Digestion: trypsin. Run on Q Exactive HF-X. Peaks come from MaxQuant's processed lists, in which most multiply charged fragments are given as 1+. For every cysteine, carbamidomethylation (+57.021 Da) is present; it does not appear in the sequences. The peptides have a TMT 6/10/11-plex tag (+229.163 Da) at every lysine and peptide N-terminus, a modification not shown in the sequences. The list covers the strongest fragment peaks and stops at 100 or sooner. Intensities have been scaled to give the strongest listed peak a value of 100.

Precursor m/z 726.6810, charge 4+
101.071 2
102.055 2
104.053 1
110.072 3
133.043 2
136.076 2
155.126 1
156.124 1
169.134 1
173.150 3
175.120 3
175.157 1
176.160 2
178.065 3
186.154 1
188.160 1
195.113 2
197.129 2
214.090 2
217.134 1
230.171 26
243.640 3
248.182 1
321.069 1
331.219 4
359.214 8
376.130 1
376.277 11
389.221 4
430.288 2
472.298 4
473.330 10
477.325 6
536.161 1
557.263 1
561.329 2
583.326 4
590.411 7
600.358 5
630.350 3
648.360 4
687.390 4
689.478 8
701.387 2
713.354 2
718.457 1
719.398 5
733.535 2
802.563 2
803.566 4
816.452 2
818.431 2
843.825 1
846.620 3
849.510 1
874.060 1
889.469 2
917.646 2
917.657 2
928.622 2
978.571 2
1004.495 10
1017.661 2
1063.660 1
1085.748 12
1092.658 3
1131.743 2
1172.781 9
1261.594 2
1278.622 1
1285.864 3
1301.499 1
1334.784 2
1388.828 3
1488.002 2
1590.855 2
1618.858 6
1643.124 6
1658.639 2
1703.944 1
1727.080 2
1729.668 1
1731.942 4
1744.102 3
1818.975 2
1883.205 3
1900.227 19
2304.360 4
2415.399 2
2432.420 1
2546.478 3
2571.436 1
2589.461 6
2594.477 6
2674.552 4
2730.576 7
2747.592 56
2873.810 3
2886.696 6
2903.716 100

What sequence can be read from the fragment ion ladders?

The precursor sits at m/z 726.6810 with charge 4+, so the neutral mass is 2902.695 Da.

y ladder (C-terminus first), start = water + proton (19.018):
y1 376.277: +357.259 = K(+229.16)
y2 733.535: +357.258 = K(+229.16)
y3 846.620: +113.085 = L/I
y4 917.657: +71.037 = A
y6 1085.748: +168.091 = a gap consistent with A + P
y7 1172.781: +87.033 = S
y8 1285.864: +113.083 = L/I
y9 1643.124: +357.260 = K(+229.16)
y11 1900.227: +257.103 = a gap consistent with A + W, or C(+57.02) + P, or E + Q
y 2304.360: +404.133 = residues left unassigned
y 2432.420: +128.060 = Q
Gap from the last y ion to MH+: 471.28 = a gap consistent with E + L/I, or N + Q, after taking off the terminal +229.16

From the N-terminus, the b series, with one proton (1.007) as its origin:
b1 359.214: +358.207 = E with the terminal +229.16
b2 472.298: +113.084 = L/I
b3 600.358: +128.060 = Q
b4 687.390: +87.032 = S
b5 818.431: +131.041 = M
b6 889.469: +71.038 = A
b7 1004.495: +115.026 = D
b9 1261.594: +257.099 = a gap consistent with A + W, or C(+57.02) + P, or E + Q
b10 1618.858: +357.264 = K(+229.16)
b11 1731.942: +113.084 = L/I
b12 1818.975: +87.033 = S

The steps fix ELQSMAD(257.099 Da)KLS(168.091 Da)ALKK, where a mass stands for residues that they leave open. I and L are not distinguished.

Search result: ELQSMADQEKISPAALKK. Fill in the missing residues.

257.099 = QE (calculated 257.101)
168.091 = PA (calculated 168.090)
Calculated mass 2902.697 Da; observed 2902.695 Da.

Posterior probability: 0.99
Peaks accounted for: y1 at 376.277; y2 at 733.535; y3 at 846.620; y4 at 917.657; y6 at 1085.748; y7 at 1172.781; y8 at 1285.864; y9 at 1643.124; y11 at 1900.227; y15 at 2304.360; y16 at 2432.420; b1 at 359.214; b2 at 472.298; b3 at 600.358; b4 at 687.390; b5 at 818.431; b6 at 889.469; b7 at 1004.495; b9 at 1261.594; b10 at 1618.858; b11 at 1731.942; b12 at 1818.975; y11-NH3 at 1883.205; y16-NH3 at 2415.399; b3-NH3 at 583.326; a1 at 331.219; a10 at 1590.855; a11 at 1703.944; precursor at 2903.716; Imm-Q at 101.071; Imm-E at 102.055; Imm-M at 104.053; tag ion at 230.171